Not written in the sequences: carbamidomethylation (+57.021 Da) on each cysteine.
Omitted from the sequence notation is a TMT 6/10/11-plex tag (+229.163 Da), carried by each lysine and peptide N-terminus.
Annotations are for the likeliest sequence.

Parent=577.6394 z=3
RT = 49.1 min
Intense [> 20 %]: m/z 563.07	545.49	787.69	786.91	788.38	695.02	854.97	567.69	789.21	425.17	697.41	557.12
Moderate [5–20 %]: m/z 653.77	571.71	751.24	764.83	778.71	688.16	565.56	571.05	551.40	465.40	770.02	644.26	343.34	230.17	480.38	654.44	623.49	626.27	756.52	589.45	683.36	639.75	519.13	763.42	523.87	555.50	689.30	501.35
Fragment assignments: 425.17: y3; 626.27: y10 2+; 695.02: y11 2+; 343.34: b1; 480.38: b2; 551.40: b3; 465.40: b6 2+; 653.77: b9 2+; 697.41: b10 2+; 770.02: b11-H2O 2+; 571.71: p-H2O 3+
Peptide: IHAYSQLLESYR with a sodium ion in place of a proton (+21.982 Da) (unlocalised) (0.90)

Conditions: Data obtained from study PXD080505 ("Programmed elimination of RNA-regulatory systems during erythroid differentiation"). Organisms in this study: Homo sapiens and Mus musculus. Experimental condition: material: sorted blood reticulocytes; method: TMT multiplexed, SPS-MS3 with FAIMS; fraction: BPRP fraction 03. Peptides were generated by digestion with trypsin. Fragmentation method: CID. The fragment scans are low resolution (about ±0.5 m/z).